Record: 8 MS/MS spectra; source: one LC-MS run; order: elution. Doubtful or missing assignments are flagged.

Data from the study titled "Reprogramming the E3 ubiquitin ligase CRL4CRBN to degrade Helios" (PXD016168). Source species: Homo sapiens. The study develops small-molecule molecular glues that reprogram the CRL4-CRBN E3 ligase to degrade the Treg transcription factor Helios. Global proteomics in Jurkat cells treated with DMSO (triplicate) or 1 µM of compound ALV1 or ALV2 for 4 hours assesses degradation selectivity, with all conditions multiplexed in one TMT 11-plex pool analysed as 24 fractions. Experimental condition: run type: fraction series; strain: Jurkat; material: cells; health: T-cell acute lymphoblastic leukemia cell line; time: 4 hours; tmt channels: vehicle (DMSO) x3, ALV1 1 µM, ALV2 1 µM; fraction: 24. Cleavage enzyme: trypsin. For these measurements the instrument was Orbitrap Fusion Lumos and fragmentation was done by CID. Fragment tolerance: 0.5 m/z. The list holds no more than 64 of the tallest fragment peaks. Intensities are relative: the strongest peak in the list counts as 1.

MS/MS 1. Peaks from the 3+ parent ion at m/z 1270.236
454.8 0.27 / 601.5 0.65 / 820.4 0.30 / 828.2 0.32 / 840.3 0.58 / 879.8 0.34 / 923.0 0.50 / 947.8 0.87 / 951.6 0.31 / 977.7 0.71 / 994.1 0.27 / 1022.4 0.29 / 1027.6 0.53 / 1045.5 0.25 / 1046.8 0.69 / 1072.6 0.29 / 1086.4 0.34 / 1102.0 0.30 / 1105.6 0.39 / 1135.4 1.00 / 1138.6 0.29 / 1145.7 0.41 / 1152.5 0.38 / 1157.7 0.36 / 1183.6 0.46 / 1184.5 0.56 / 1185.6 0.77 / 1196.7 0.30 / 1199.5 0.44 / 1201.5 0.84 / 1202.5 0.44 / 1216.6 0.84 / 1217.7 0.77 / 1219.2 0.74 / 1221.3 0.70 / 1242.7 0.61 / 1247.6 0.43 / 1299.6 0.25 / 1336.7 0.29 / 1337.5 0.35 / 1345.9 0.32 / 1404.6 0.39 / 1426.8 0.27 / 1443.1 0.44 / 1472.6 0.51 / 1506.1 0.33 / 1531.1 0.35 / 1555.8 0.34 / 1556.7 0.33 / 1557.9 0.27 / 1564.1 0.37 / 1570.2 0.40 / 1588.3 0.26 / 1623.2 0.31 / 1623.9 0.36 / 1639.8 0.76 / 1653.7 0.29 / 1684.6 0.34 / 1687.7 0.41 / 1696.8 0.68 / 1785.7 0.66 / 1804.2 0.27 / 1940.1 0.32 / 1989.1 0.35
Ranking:
1) [TMT6plex]-LGLGIDEDDPTADDTSAAVTEEM[Dioxidation]PPLEGDDDTSR	speculative, 35%
Interpreted peaks:
454.8 0.27 none / 601.5 0.65 y(11)++ / 820.4 0.30 none / 828.2 0.32 none / 840.3 0.58 none / 879.8 0.34 none / 923.0 0.50 none / 947.8 0.87 y(17)++ / 951.6 0.31 none / 977.7 0.71 none / 994.1 0.27 b(18)++ / 1022.4 0.29 none / 1027.6 0.53 none / 1045.5 0.25 none / 1046.8 0.69 none / 1072.6 0.29 none / 1086.4 0.34 none / 1102.0 0.30 none / 1105.6 0.39 none / 1135.4 1.00 none / 1138.6 0.29 none / 1145.7 0.41 none / 1152.5 0.38 none / 1157.7 0.36 b(9) / 1183.6 0.46 none / 1184.5 0.56 none / 1185.6 0.77 none / 1196.7 0.30 none / 1199.5 0.44 none / 1201.5 0.84 y(11) / 1202.5 0.44 y(11) 13C / 1216.6 0.84 none / 1217.7 0.77 none / 1219.2 0.74 none / 1221.3 0.70 none / 1242.7 0.61 none / 1247.6 0.43 none / 1299.6 0.25 none / 1336.7 0.29 none / 1337.5 0.35 none / 1345.9 0.32 none / 1404.6 0.39 none / 1426.8 0.27 b(12) / 1443.1 0.44 none / 1472.6 0.51 none / 1506.1 0.33 y(28)++ / 1531.1 0.35 none / 1555.8 0.34 none / 1556.7 0.33 none / 1557.9 0.27 none / 1564.1 0.37 y(29)++ / 1570.2 0.40 none / 1588.3 0.26 none / 1623.2 0.31 none / 1623.9 0.36 none / 1639.8 0.76 none / 1653.7 0.29 none / 1684.6 0.34 none / 1687.7 0.41 none / 1696.8 0.68 none / 1785.7 0.66 none / 1804.2 0.27 none / 1940.1 0.32 none / 1989.1 0.35 none

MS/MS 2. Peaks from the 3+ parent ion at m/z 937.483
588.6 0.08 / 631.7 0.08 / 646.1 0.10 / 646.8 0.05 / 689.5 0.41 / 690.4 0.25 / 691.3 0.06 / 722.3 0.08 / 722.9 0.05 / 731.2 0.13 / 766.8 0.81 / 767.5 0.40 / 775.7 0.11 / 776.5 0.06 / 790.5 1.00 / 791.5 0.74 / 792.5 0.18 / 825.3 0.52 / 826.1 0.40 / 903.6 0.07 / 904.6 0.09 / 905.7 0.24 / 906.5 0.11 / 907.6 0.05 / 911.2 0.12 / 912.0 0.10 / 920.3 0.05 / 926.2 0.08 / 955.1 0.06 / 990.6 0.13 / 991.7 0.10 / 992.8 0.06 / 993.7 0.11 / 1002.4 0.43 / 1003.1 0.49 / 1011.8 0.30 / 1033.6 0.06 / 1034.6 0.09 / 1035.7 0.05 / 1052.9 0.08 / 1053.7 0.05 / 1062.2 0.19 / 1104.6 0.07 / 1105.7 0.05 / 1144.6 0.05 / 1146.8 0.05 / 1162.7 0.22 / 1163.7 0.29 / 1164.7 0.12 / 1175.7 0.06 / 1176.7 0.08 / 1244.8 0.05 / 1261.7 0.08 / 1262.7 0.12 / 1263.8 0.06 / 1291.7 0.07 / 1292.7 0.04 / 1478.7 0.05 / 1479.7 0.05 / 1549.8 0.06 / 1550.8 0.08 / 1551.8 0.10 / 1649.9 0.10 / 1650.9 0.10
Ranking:
1) [TMT6plex]-ETGSTSIQAADSTAVN[Deamidated]GSITPTDK[TMT6plex]	good, 90%
Formula: C111[13C]8H198N28[15N]2O47 | Monoisotopic mass: 2809.4235 Da | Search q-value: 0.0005 | Source protein: Cytokine-like nuclear factor N-PAC (GLYR1, Q49A26) | Residues whose order the peaks leave open: E1-T5, S6-Q8, S12-T13, N16-G17, P21-K24
Interpreted peaks:
588.6 0.08 none / 631.7 0.08 none / 646.1 0.10 b(11)++ / 646.8 0.05 none / 689.5 0.41 y(4) / 690.4 0.25 none / 691.3 0.06 none / 722.3 0.08 none / 722.9 0.05 none / 731.2 0.13 b(13)-H2O++ / 766.8 0.81 b(14)-H2O++ / 767.5 0.40 none / 775.7 0.11 b(14)++ / 776.5 0.06 none / 790.5 1.00 y(5) / 791.5 0.74 none / 792.5 0.18 none / 825.3 0.52 b(15)++ / 826.1 0.40 none / 903.6 0.07 y(6) / 904.6 0.09 none / 905.7 0.24 none / 906.5 0.11 none / 907.6 0.05 none / 911.2 0.12 b(17)++ / 912.0 0.10 none / 920.3 0.05 none / 926.2 0.08 none / 955.1 0.06 none / 990.6 0.13 y(7) / 991.7 0.10 y(7) 13C / 992.8 0.06 none / 993.7 0.11 none / 1002.4 0.43 b(19)-H2O++ / 1003.1 0.49 none / 1011.8 0.30 none / 1033.6 0.06 b(8) / 1034.6 0.09 none / 1035.7 0.05 none / 1052.9 0.08 none / 1053.7 0.05 y(19)++ / 1062.2 0.19 none / 1104.6 0.07 b(9) / 1105.7 0.05 b(9) 13C / 1144.6 0.05 y(9)-H2O / 1146.8 0.05 none / 1162.7 0.22 y(9) / 1163.7 0.29 none / 1164.7 0.12 none / 1175.7 0.06 b(10) / 1176.7 0.08 none / 1244.8 0.05 y(10)-NH3 / 1261.7 0.08 y(10) / 1262.7 0.12 a(11) / 1263.8 0.06 none / 1291.7 0.07 none / 1292.7 0.04 none / 1478.7 0.05 b(13) / 1479.7 0.05 b(13) 13C / 1549.8 0.06 b(14) / 1550.8 0.08 none / 1551.8 0.10 none / 1649.9 0.10 none / 1650.9 0.10 none

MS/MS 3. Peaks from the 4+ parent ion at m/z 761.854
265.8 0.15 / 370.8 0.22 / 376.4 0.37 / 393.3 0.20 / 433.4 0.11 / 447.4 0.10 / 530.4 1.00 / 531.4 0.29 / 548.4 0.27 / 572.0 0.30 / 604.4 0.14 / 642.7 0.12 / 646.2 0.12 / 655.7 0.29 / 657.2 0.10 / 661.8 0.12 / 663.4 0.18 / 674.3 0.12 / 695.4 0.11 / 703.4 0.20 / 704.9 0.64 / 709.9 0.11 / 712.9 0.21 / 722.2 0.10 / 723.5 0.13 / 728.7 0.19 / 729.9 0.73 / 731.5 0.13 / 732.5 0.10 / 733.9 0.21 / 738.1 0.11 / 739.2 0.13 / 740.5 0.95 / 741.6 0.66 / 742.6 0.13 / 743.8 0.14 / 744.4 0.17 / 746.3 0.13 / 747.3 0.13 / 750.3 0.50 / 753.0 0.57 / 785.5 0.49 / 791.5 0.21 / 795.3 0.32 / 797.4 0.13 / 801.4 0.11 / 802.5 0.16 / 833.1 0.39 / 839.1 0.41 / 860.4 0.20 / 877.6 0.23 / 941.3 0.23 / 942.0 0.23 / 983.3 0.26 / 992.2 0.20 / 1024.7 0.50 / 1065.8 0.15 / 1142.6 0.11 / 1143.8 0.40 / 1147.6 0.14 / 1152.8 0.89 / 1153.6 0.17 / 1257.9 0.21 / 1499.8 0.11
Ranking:
1) [TMT6plex]-LDSSEMDHSENEDYTM[Oxidation]SSPLPGK[TMT6plex] via the M+1 peak	fair, 65%
2) [TMT6plex]-LDSSEMDHSEN[Deamidated]EDYTM[Oxidation]SSPLPGK[TMT6plex]	speculative, 25%
The extra dalton could be deamidation or an isotope peak.
Source protein: Sister chromatid cohesion protein PDS5 homolog B (PDS5B, Q9NTI5)
Interpreted peaks for the leading candidate:
265.8 0.15 y(3)++ / 370.8 0.22 y(5)++ / 376.4 0.37 y(1) / 393.3 0.20 none / 433.4 0.11 y(2) / 447.4 0.10 none / 530.4 1.00 y(3) / 531.4 0.29 y(3) 13C / 548.4 0.27 none / 572.0 0.30 none / 604.4 0.14 a(4) / 642.7 0.12 none / 646.2 0.12 none / 655.7 0.29 none / 657.2 0.10 none / 661.8 0.12 none / 663.4 0.18 y(10)++ / 674.3 0.12 none / 695.4 0.11 none / 703.4 0.20 none / 704.9 0.64 none / 709.9 0.11 none / 712.9 0.21 none / 722.2 0.10 none / 723.5 0.13 y(5)-NH3 / 728.7 0.19 none / 729.9 0.73 none / 731.5 0.13 none / 732.5 0.10 none / 733.9 0.21 none / 738.1 0.11 b(11)++ / 739.2 0.13 none / 740.5 0.95 y(5) / 741.6 0.66 none / 742.6 0.13 none / 743.8 0.14 none / 744.4 0.17 none / 746.3 0.13 none / 747.3 0.13 none / 750.3 0.50 none / 753.0 0.57 none / 785.5 0.49 y(12)++ / 791.5 0.21 none / 795.3 0.32 none / 797.4 0.13 none / 801.4 0.11 none / 802.5 0.16 b(12)++ / 833.1 0.39 none / 839.1 0.41 none / 860.4 0.20 none / 877.6 0.23 none / 941.3 0.23 none / 942.0 0.23 none / 983.3 0.26 none / 992.2 0.20 b(15)++ / 1024.7 0.50 none / 1065.8 0.15 b(16)++ / 1142.6 0.11 none / 1143.8 0.40 b(18)-H2O++ / 1147.6 0.14 none / 1152.8 0.89 b(18)++ / 1153.6 0.17 none / 1257.9 0.21 b(20)++ / 1499.8 0.11 none

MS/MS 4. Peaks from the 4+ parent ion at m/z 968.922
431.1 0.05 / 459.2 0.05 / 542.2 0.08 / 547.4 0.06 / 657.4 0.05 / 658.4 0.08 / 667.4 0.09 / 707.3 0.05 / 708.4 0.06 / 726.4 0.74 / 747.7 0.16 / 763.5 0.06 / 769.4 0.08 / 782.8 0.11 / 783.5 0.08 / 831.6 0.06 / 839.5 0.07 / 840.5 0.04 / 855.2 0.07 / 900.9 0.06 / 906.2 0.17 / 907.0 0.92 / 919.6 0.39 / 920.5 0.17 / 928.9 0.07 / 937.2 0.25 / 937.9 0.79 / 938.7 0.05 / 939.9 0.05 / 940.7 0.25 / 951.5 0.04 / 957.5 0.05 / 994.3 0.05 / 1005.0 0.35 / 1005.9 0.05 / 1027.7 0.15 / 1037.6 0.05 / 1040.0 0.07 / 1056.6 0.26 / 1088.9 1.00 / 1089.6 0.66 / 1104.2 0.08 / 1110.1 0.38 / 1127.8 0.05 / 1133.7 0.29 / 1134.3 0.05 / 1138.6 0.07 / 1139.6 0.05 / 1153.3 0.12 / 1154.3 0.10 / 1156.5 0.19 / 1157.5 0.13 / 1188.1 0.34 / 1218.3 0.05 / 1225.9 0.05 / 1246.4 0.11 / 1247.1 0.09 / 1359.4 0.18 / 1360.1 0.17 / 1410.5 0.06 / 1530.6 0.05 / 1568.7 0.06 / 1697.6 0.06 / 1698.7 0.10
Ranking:
1) QALYAC[Carbamidomethyl]STC[Carbamidomethyl]TPEGEEPAGIC[Carbamidomethyl]LAC[Carbamidomethyl]SYEC[Carbamidomethyl]HGSHK[TMT6plex]	good, 90%
Formula: C157[13C]4H247N44[15N]O56S5 | Monoisotopic mass: 3871.6571 Da | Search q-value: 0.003 | Source protein: Putative E3 ubiquitin-protein ligase UBR7 (UBR7, Q8N806) | Residues whose order the peaks leave open: Q1-A5, S7-T10, P11-E14, A17-I19, S24-Y25, E26-H28, G29-K32
Interpreted peaks:
431.1 0.05 none / 459.2 0.05 b(4)-NH3 / 542.2 0.08 y(7)++ / 547.4 0.06 b(5) / 657.4 0.05 y(4) / 658.4 0.08 none / 667.4 0.09 y(9)++ / 707.3 0.05 b(6) / 708.4 0.06 none / 726.4 0.74 y(17)+++ / 747.7 0.16 y(10)++ / 763.5 0.06 none / 769.4 0.08 none / 782.8 0.11 y(11)++ / 783.5 0.08 none / 831.6 0.06 none / 839.5 0.07 y(12)++ / 840.5 0.04 none / 855.2 0.07 none / 900.9 0.06 none / 906.2 0.17 none / 907.0 0.92 none / 919.6 0.39 y(13)++ / 920.5 0.17 none / 928.9 0.07 none / 937.2 0.25 none / 937.9 0.79 none / 938.7 0.05 none / 939.9 0.05 none / 940.7 0.25 none / 951.5 0.04 none / 957.5 0.05 none / 994.3 0.05 none / 1005.0 0.35 none / 1005.9 0.05 none / 1027.7 0.15 none / 1037.6 0.05 none / 1040.0 0.07 y(16)++ / 1056.6 0.26 none / 1088.9 1.00 y(17)++ / 1089.6 0.66 b(20)-H2O++ / 1104.2 0.08 none / 1110.1 0.38 none / 1127.8 0.05 none / 1133.7 0.29 none / 1134.3 0.05 none / 1138.6 0.07 none / 1139.6 0.05 none / 1153.3 0.12 y(18)++ / 1154.3 0.10 none / 1156.5 0.19 b(10) / 1157.5 0.13 b(10) 13C / 1188.1 0.34 none / 1218.3 0.05 none / 1225.9 0.05 none / 1246.4 0.11 y(8) or y(20)++ / 1247.1 0.09 none / 1359.4 0.18 y(22)++ / 1360.1 0.17 none / 1410.5 0.06 none / 1530.6 0.05 none / 1568.7 0.06 b(14) / 1697.6 0.06 b(15) / 1698.7 0.10 none

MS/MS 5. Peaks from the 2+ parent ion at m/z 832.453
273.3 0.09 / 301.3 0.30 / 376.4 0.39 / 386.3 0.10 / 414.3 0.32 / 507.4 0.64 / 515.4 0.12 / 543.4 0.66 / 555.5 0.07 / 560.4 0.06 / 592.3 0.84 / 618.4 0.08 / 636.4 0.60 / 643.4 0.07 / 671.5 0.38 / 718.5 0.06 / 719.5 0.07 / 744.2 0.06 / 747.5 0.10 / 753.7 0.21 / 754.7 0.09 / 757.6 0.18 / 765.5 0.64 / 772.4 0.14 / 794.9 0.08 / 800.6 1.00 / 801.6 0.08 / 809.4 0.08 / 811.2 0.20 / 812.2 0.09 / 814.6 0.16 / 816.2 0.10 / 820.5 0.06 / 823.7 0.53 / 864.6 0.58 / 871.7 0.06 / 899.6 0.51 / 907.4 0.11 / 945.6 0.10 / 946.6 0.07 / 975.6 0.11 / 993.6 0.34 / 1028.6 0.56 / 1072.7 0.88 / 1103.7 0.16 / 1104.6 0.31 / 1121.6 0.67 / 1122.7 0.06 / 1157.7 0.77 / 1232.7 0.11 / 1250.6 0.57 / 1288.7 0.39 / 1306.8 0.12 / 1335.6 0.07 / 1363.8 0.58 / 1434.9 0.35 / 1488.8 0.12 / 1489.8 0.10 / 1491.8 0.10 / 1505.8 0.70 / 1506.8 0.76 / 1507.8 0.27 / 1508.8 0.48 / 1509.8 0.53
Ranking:
1) [TMT6plex]-ALEQQ[Deamidated]VEEMK[TMT6plex]	firm, 99%
Formula: C66[13C]8H124N14[15N]2O24S | Monoisotopic mass: 1662.8904 Da | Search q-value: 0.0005 | Source protein: Myosin-9 (MYH9, P35579) | Residues whose order the peaks leave open: none
Interpreted peaks:
273.3 0.09 a(1) / 301.3 0.30 b(1) / 376.4 0.39 y(1) / 386.3 0.10 a(2) / 414.3 0.32 b(2) / 507.4 0.64 y(2) / 515.4 0.12 a(3) / 543.4 0.66 b(3) / 555.5 0.07 none / 560.4 0.06 none / 592.3 0.84 none / 618.4 0.08 y(3)-H2O / 636.4 0.60 y(3) / 643.4 0.07 a(4) / 671.5 0.38 b(4) / 718.5 0.06 none / 719.5 0.07 none / 744.2 0.06 none / 747.5 0.10 y(4)-H2O / 753.7 0.21 none / 754.7 0.09 none / 757.6 0.18 none / 765.5 0.64 y(4) / 772.4 0.14 none / 794.9 0.08 none / 800.6 1.00 b(5) / 801.6 0.08 b(5) 13C / 809.4 0.08 none / 811.2 0.20 none / 812.2 0.09 none / 814.6 0.16 none / 816.2 0.10 none / 820.5 0.06 none / 823.7 0.53 parent-H2O++ / 864.6 0.58 y(5) / 871.7 0.06 a(6) / 899.6 0.51 b(6) / 907.4 0.11 none / 945.6 0.10 none / 946.6 0.07 none / 975.6 0.11 y(6)-H2O / 993.6 0.34 y(6) / 1028.6 0.56 b(7) / 1072.7 0.88 none / 1103.7 0.16 y(7)-H2O / 1104.6 0.31 none / 1121.6 0.67 y(7) / 1122.7 0.06 y(7) 13C / 1157.7 0.77 b(8) / 1232.7 0.11 y(8)-H2O / 1250.6 0.57 y(8) / 1288.7 0.39 b(9) / 1306.8 0.12 none / 1335.6 0.07 none / 1363.8 0.58 y(9) / 1434.9 0.35 none / 1488.8 0.12 none / 1489.8 0.10 none / 1491.8 0.10 none / 1505.8 0.70 none / 1506.8 0.76 none / 1507.8 0.27 none / 1508.8 0.48 none / 1509.8 0.53 none

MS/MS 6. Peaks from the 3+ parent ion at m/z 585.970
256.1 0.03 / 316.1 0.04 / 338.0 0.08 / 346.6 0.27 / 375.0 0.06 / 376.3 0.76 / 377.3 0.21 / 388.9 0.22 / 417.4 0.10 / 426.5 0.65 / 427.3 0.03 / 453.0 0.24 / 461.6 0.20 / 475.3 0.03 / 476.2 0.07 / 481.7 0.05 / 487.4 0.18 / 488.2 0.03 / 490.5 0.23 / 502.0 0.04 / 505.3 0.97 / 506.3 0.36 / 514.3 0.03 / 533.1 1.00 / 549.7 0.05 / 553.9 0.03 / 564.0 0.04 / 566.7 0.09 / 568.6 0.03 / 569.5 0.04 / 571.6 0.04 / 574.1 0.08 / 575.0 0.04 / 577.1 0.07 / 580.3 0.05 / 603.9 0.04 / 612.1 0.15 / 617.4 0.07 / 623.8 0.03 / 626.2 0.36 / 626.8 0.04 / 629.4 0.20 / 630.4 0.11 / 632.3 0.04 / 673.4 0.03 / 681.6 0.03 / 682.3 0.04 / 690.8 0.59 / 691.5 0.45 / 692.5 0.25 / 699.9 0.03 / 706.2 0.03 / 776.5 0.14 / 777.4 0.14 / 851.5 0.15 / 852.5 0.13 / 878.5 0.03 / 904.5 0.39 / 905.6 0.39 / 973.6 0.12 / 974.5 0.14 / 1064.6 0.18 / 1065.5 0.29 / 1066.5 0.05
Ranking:
1) [TMT6plex]-GLNDFQC[Carbamidomethyl]WEK[TMT6plex] via the M+1 peak	firm, 99%
Formula: C73[13C]8H121N17[15N]2O22S | Monoisotopic mass: 1753.8863 Da | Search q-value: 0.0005 | Source protein: DNA replication complex GINS protein PSF3 (GINS3, Q9BRX5) | Residues whose order the peaks leave open: G1-N3
Interpreted peaks:
256.1 0.03 none / 316.1 0.04 none / 338.0 0.08 none / 346.6 0.27 none / 375.0 0.06 none / 376.3 0.76 y(1) / 377.3 0.21 y(1) 13C / 388.9 0.22 b(5)++ / 417.4 0.10 none / 426.5 0.65 y(4)++ / 427.3 0.03 none / 453.0 0.24 b(6)++ / 461.6 0.20 none / 475.3 0.03 none / 476.2 0.07 none / 481.7 0.05 none / 487.4 0.18 y(2)-H2O / 488.2 0.03 none / 490.5 0.23 y(5)++ / 502.0 0.04 none / 505.3 0.97 y(2) / 506.3 0.36 y(2) 13C / 514.3 0.03 b(3) / 533.1 1.00 b(7)++ / 549.7 0.05 none / 553.9 0.03 none / 564.0 0.04 y(6)++ / 566.7 0.09 none / 568.6 0.03 none / 569.5 0.04 none / 571.6 0.04 none / 574.1 0.08 none / 575.0 0.04 none / 577.1 0.07 none / 580.3 0.05 none / 603.9 0.04 none / 612.1 0.15 none / 617.4 0.07 none / 623.8 0.03 none / 626.2 0.36 b(8)++ / 626.8 0.04 none / 629.4 0.20 b(4) / 630.4 0.11 b(4) 13C / 632.3 0.04 none / 673.4 0.03 y(3)-H2O / 681.6 0.03 none / 682.3 0.04 none / 690.8 0.59 b(9)++ / 691.5 0.45 y(3) / 692.5 0.25 y(3) 13C / 699.9 0.03 none / 706.2 0.03 none / 776.5 0.14 b(5) / 777.4 0.14 none / 851.5 0.15 y(4) / 852.5 0.13 none / 878.5 0.03 none / 904.5 0.39 b(6) / 905.6 0.39 none / 973.6 0.12 none / 974.5 0.14 none / 1064.6 0.18 b(7) / 1065.5 0.29 none / 1066.5 0.05 none

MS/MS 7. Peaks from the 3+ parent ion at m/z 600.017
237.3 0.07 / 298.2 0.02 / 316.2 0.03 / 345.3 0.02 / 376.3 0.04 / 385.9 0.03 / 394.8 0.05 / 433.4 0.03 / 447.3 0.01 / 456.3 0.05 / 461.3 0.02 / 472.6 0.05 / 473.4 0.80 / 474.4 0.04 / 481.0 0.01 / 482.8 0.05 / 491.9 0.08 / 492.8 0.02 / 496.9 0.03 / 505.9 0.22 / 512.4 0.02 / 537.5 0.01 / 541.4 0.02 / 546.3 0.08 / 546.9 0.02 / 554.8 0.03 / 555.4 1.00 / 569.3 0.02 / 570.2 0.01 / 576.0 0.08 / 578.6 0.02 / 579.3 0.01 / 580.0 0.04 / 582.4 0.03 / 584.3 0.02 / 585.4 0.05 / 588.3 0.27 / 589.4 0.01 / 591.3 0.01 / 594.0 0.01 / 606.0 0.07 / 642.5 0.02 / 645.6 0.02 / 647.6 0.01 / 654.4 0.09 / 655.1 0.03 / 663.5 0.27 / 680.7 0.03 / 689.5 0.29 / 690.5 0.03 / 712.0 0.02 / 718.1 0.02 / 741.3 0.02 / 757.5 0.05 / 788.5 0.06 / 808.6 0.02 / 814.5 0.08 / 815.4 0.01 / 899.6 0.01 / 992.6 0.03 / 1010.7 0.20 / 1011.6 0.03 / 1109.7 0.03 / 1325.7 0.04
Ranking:
1) [TMT6plex]-T[Formyl]LLGDGPVVTDPK[TMT6plex]	good, 85%
Formula: C75[13C]8H138N16[15N]2O25 | Monoisotopic mass: 1797.0290 Da | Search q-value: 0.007 | Source protein: Rho GDP-dissociation inhibitor 2 (ARHGDIB, P52566) | Residues whose order the peaks leave open: T1-L3, P7-V8
Interpreted peaks:
237.3 0.07 none / 298.2 0.02 none / 316.2 0.03 none / 345.3 0.02 y(4)++ / 376.3 0.04 y(1) / 385.9 0.03 none / 394.8 0.05 y(5)++ / 433.4 0.03 none / 447.3 0.01 none / 456.3 0.05 none / 461.3 0.02 none / 472.6 0.05 none / 473.4 0.80 y(2) / 474.4 0.04 y(2) 13C / 481.0 0.01 none / 482.8 0.05 none / 491.9 0.08 none / 492.8 0.02 none / 496.9 0.03 b(8)-H2O++ / 505.9 0.22 b(8)++ / 512.4 0.02 y(8)-H2O++ / 537.5 0.01 none / 541.4 0.02 none / 546.3 0.08 b(9)-H2O++ / 546.9 0.02 none / 554.8 0.03 none / 555.4 1.00 b(9)++ / 569.3 0.02 none / 570.2 0.01 none / 576.0 0.08 none / 578.6 0.02 none / 579.3 0.01 none / 580.0 0.04 none / 582.4 0.03 none / 584.3 0.02 none / 585.4 0.05 b(3) / 588.3 0.27 y(3) / 589.4 0.01 y(3) 13C / 591.3 0.01 none / 594.0 0.01 none / 606.0 0.07 b(10)++ / 642.5 0.02 b(4) / 645.6 0.02 none / 647.6 0.01 none / 654.4 0.09 b(11)-H2O++ / 655.1 0.03 none / 663.5 0.27 b(11)++ / 680.7 0.03 none / 689.5 0.29 y(4) / 690.5 0.03 y(4) 13C / 712.0 0.02 none / 718.1 0.02 none / 741.3 0.02 none / 757.5 0.05 b(5) / 788.5 0.06 y(5) / 808.6 0.02 none / 814.5 0.08 b(6) / 815.4 0.01 b(6) 13C / 899.6 0.01 none / 992.6 0.03 b(8)-H2O / 1010.7 0.20 b(8) / 1011.6 0.03 b(8) 13C / 1109.7 0.03 b(9) / 1325.7 0.04 b(11)

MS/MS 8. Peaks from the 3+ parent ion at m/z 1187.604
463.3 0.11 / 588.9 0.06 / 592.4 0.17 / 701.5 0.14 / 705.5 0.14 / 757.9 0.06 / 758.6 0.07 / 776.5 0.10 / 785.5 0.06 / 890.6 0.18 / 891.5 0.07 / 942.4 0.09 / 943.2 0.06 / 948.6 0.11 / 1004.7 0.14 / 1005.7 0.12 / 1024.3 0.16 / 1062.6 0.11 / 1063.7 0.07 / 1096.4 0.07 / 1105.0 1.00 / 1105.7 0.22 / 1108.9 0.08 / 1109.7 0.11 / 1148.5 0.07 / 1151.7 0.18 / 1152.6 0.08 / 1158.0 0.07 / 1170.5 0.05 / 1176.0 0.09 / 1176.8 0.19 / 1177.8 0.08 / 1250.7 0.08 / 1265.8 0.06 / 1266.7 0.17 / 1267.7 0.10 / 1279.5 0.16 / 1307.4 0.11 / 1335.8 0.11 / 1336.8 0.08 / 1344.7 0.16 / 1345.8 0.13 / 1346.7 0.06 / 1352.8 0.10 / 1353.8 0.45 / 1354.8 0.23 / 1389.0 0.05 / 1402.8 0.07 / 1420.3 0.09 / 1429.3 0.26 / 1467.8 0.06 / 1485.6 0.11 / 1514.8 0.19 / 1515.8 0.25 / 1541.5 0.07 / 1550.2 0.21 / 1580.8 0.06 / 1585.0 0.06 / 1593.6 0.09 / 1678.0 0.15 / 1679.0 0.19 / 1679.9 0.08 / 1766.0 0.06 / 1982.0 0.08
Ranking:
1) [TMT6plex]-VITNQYNNPAGLYSSENISN[Deamidated]FNNALESK[TMT6plex]	speculative, 35%
2) [TMT6plex]-VITNQYNNPAGLYSSEN[Deamidated]ISNFNNALESK[TMT6plex]	speculative, 25%
3) [TMT6plex]-VITNQYNNPAGLYSSENISNFNN[Deamidated]ALESK[TMT6plex]	speculative, 15%
4) [TMT6plex]-VITNQYNNPAGLYSSENISNFN[Deamidated]NALESK[TMT6plex]	speculative, 10%
These differ only in where the modification sits.
Source protein: PDZ and LIM domain protein 1 (PDLIM1, O00151)
Interpreted peaks for the leading candidate:
463.3 0.11 y(2) / 588.9 0.06 b(8)++ / 592.4 0.17 y(3) / 701.5 0.14 b(11)++ / 705.5 0.14 y(4) / 757.9 0.06 b(12)++ / 758.6 0.07 y(5)-H2O / 776.5 0.10 y(5) / 785.5 0.06 b(5) / 890.6 0.18 y(6) / 891.5 0.07 y(6) 13C / 942.4 0.09 y(15)++ / 943.2 0.06 none / 948.6 0.11 b(6) / 1004.7 0.14 y(7) / 1005.7 0.12 none / 1024.3 0.16 y(16)++ / 1062.6 0.11 b(7) / 1063.7 0.07 b(7) 13C / 1096.4 0.07 none / 1105.0 1.00 b(18)++ / 1105.7 0.22 none / 1108.9 0.08 y(18)++ / 1109.7 0.11 none / 1148.5 0.07 none / 1151.7 0.18 y(8) / 1152.6 0.08 y(8) 13C / 1158.0 0.07 none / 1170.5 0.05 none / 1176.0 0.09 none / 1176.8 0.19 b(8) / 1177.8 0.08 b(8) 13C / 1250.7 0.08 none / 1265.8 0.06 none / 1266.7 0.17 y(9) / 1267.7 0.10 y(9) 13C / 1279.5 0.16 b(21)++ / 1307.4 0.11 y(22)++ / 1335.8 0.11 y(10)-H2O / 1336.8 0.08 none / 1344.7 0.16 b(10) / 1345.8 0.13 b(10) 13C / 1346.7 0.06 none / 1352.8 0.10 none / 1353.8 0.45 y(10) / 1354.8 0.23 y(10) 13C / 1389.0 0.05 y(23)++ / 1402.8 0.07 none / 1420.3 0.09 none / 1429.3 0.26 none / 1467.8 0.06 none / 1485.6 0.11 b(25)++ / 1514.8 0.19 b(12) / 1515.8 0.25 none / 1541.5 0.07 none / 1550.2 0.21 b(26)++ / 1580.8 0.06 y(12) / 1585.0 0.06 none / 1593.6 0.09 b(27)++ / 1678.0 0.15 b(13) / 1679.0 0.19 b(13) 13C / 1679.9 0.08 none / 1766.0 0.06 none / 1982.0 0.08 none